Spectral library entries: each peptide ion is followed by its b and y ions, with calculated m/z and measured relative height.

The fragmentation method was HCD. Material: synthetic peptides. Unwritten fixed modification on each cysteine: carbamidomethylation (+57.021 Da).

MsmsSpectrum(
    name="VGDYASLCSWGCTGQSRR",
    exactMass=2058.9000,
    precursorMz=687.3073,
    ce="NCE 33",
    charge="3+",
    mzs=[157.097, 175.119, 272.124, 461.220, 554.259, 597.775, 677.791, 734.333, 777.849, 813.367, 894.899, 952.412, 953.403, 980.923],
    intensities=[1300, 2100, 4099, 500, 700, 1400, 3501, 2700, 9502, 10000, 5698, 3501, 1300, 8501],
    label=["b2", "y1", "b3", "y8^2", "y9^2", "y10^2", "y11^2", "y12^2", "y13^2", "y14^2", "y15^2", "y16^2", "b9", "y17^2"]
)

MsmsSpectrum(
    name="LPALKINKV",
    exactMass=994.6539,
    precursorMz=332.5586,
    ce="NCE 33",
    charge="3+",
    mzs=[118.086, 211.144, 237.158, 246.181, 262.184, 282.181, 301.205, 357.747, 360.224, 393.266, 441.792, 473.308, 523.360, 601.403, 714.487, 750.487, 785.524],
    intensities=[2927, 975, 244, 7803, 488, 7803, 3171, 2195, 9268, 4146, 1464, 6831, 3171, 10000, 3660, 1464, 3416],
    label=["y1", "b2", "y4^2", "y2", "b5^2", "b3", "y5^2", "y6^2", "y3", "y7^2", "y8^2", "y4", "b5", "y5", "y6", "b7", "y7"]
)

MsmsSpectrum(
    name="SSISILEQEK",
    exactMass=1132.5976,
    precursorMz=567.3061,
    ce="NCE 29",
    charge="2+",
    mzs=[147.113, 175.071, 276.155, 288.155, 375.187, 380.216, 404.214, 480.274, 533.257, 646.341, 759.425, 846.457, 959.541, 1046.573],
    intensities=[400, 1300, 500, 600, 900, 200, 900, 400, 2100, 5000, 3201, 10000, 1500, 100],
    label=["y1", "b2", "y2", "b3", "b4", "y6^2", "y3", "y8^2", "y4", "y5", "y6", "y7", "y8", "y9"]
)

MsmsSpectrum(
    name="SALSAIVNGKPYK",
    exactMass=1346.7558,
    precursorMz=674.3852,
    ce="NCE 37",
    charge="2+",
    mzs=[147.113, 159.076, 272.160, 310.176, 353.698, 359.193, 403.232, 407.229, 430.230, 459.774, 495.293, 535.324, 538.809, 543.314, 592.345, 595.351, 642.382, 706.388, 805.457, 918.541, 989.578, 1076.610, 1189.694],
    intensities=[1801, 6299, 6802, 1600, 200, 1300, 300, 10000, 2200, 400, 1100, 1100, 600, 700, 2400, 300, 100, 4500, 7202, 3999, 2800, 4900, 600],
    label=["y1", "b2", "b3", "y2", "y6^2", "b4", "y7^2", "y3", "b5", "y8^2", "y9^2", "y4", "y10^2", "b6", "y5", "y11^2", "b7", "y6", "y7", "y8", "y9", "y10", "y11"]
)